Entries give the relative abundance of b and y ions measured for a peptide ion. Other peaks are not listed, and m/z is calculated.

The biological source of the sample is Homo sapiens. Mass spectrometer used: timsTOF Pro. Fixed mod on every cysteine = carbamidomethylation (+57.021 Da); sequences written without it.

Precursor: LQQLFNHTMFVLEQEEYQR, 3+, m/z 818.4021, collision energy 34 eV
242.150, int 5 (b_2);
370.208, int 37 (b_3);
466.241, int 25 (y_3);
483.293, int 37 (b_4);
491.217, int 35 (y_7^2);
491.759, int 52 (b_8^2);
547.759, int 49 (y_8^2);
557.279, int 43 (b_9^2);
595.283, int 39 (y_4);
597.293, int 57 (y_9^2);
630.361, int 38 (b_5);
630.813, int 49 (b_10^2);
680.348, int 100 (b_11^2);
724.326, int 80 (y_5);
736.890, int 43 (b_12^2);
744.404, int 29 (b_6);
801.411, int 32 (b_13^2);
852.385, int 78 (y_6);
855.401, int 9 (y_13^2);
865.440, int 52 (b_14^2);
881.463, int 26 (b_7);
929.961, int 25 (b_15^2);
981.427, int 69 (y_7);
982.510, int 37 (b_8);
985.957, int 52 (y_15^2);
1042.499, int 38 (y_16^2);
1094.511, int 17 (y_8);
1106.528, int 46 (y_17^2);
1113.551, int 36 (b_9);
1140.044, int 23 (b_18^2);
1170.557, int 4 (y_18^2);
1193.580, int 24 (y_9);
1260.619, int 46 (b_10);
1340.648, int 28 (y_10);
1359.688, int 28 (b_11);
1572.736, int 29 (y_12)

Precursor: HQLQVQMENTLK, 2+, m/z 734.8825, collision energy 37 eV
260.197, int 26 (y_2);
266.125, int 30 (b_2);
379.209, int 23 (b_3);
475.287, int 31 (y_4);
507.267, int 20 (b_4);
604.330, int 31 (y_5);
606.336, int 49 (b_5);
734.394, int 35 (b_6);
735.371, int 100 (y_6);
863.429, int 32 (y_7);
865.435, int 11 (b_7);
962.498, int 18 (y_8);
994.477, int 29 (b_8);
1090.556, int 24 (y_9);
1108.520, int 30 (b_9);
1203.640, int 40 (y_10);
1209.568, int 10 (b_10);
1331.699, int 19 (y_11)

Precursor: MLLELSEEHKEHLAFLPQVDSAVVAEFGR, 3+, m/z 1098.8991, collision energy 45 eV
508.251, int 48 (y_4);
600.343, int 100 (b_5);
678.357, int 67 (y_6);
687.854, int 56 (y_13^2);
795.403, int 81 (b_13^2);
817.930, int 98 (y_15^2);
904.456, int 52 (b_15^2);
960.998, int 55 (b_16^2);
1224.117, int 68 (b_21^2);
1348.177, int 53 (y_24^2);
1374.701, int 65 (y_13)

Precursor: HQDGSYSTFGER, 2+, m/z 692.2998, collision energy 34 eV
361.183, int 79 (y_3);
696.331, int 100 (y_6);
775.301, int 93 (b_7);
1003.448, int 55 (y_9);
1118.475, int 64 (y_10);
1246.533, int 65 (y_11)